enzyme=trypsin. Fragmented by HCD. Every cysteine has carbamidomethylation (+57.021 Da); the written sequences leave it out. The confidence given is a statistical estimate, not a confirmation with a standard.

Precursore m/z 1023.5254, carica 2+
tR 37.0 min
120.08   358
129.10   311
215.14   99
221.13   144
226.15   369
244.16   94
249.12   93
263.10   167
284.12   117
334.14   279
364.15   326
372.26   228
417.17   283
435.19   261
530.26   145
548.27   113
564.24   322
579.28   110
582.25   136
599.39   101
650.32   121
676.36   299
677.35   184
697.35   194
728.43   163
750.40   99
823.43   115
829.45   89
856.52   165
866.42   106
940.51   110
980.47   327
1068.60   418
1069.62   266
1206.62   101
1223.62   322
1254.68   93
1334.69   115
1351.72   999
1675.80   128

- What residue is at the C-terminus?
  The residue is lysine (K).

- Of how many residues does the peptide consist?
  Length: 18 residues.

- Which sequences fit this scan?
  ITFDAFPGEPDKELNPKK - 98%

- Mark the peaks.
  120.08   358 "immonium F"
129.10   311 "y1-H2O"
215.14   99 "b2"
221.13   144 "none"
226.15   369 "none"
244.16   94 "none"
249.12   93 "none"
263.10   167 "none"
284.12   117 "internal-PGE"
334.14   279 "internal-FDA"
364.15   326 "internal-TFD"
372.26   228 "y3"
417.17   283 "none"
435.19   261 "internal-TFDA"
530.26   145 "b5-H2O"
548.27   113 "b5"
564.24   322 "none"
579.28   110 "none"
582.25   136 "none"
599.39   101 "y5"
650.32   121 "none"
676.36   299 "y12 2+"
677.35   184 "none"
697.35   194 "internal-PDKELN"
728.43   163 "y6"
750.40   99 "none"
823.43   115 "none"
829.45   89 "none"
856.52   165 "y7"
866.42   106 "none"
940.51   110 "none"
980.47   327 "none"
1068.60   418 "y9"
1069.62   266 "none"
1206.62   101 "none"
1223.62   322 "none"
1254.68   93 "none"
1334.69   115 "y12-NH3"
1351.72   999 "y12"
1675.80   128 "none"

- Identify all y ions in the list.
  y3, y5, y6, y7, y9 and y12.